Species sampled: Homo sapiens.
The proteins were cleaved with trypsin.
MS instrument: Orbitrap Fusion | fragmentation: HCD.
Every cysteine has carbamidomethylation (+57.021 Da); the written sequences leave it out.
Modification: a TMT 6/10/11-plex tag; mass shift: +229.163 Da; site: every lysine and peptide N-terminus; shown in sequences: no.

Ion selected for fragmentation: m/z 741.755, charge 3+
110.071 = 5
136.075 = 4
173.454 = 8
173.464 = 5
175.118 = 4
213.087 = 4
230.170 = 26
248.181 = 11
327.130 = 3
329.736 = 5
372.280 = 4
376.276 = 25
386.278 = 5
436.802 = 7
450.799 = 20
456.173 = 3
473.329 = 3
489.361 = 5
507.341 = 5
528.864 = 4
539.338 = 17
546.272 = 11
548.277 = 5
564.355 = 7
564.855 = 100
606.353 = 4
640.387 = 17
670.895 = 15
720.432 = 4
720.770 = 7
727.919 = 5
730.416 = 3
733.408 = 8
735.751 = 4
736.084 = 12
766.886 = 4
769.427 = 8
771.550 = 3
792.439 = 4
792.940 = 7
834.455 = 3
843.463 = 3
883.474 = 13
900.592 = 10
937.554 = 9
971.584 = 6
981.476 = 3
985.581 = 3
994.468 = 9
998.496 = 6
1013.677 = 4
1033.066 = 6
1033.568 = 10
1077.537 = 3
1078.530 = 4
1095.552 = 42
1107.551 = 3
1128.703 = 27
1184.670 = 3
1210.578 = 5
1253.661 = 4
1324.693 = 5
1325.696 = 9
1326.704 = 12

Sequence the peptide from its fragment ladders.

Since the precursor at m/z 741.755 has charge 3+, its neutral mass is 2222.243 Da.

The y series goes from the C-terminus, and its starting value is water plus a proton (19.018):
y1 376.276: +357.258 = K(+229.16)
y2 539.338: +163.062 = Y
y3 640.387: +101.049 = T
y4 769.427: +129.040 = E
y5 883.474: +114.047 = N
y6 998.496: +115.022 = D
y7 1095.552: +97.056 = P
y8 1210.578: +115.026 = D
Last y -> MH+ (whole peptide): 1012.67 = a gap, left open

b ladder (N-terminus first), start = proton (1.007):
b? 771.550: +770.543 = a gap, left open
b? 900.592: +129.042 = E
b? 1013.677: +113.085 = L/I
b? 1128.703: +115.026 = D

That gives [gap 770.543]ELDPDNETYK; these steps do not settle the rest. L is written for L/I.

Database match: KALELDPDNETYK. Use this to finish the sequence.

770.543 = [TMT6plex]-K[TMT6plex]AL (calculated 770.542)
Whole peptide: calculated 2222.240 Da, measured 2222.243.

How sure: very strong
Peak labels:
y(1) 376.276
y(2) 539.338
y(3) 640.387
y(4) 769.427
y(5) 883.474
y(6) 998.496
y(7) 1095.552
y(7)²⁺ 548.277
y(8) 1210.578
b(2)²⁺ 329.736
b(3) 771.550
b(3)²⁺ 386.278
b(4) 900.592
b(4)²⁺ 450.799
b(5) 1013.677
b(5)²⁺ 507.341
b(6) 1128.703
b(6)²⁺ 564.855
b(8)²⁺ 670.895
b(9)²⁺ 727.919
b(10)²⁺ 792.439
y(6)-NH3 981.476
y(7)-H2O 1077.537
y(7)-NH3 1078.530
b(11)-NH3²⁺ 834.455
parent-H2O³⁺ 735.751
parent-NH3³⁺ 736.084
internal-DP 213.087
internal-PDN 327.130
internal-PDNE 456.173
imm. Y 136.075
intact tag 230.170
b(10)²⁺ iso1 792.940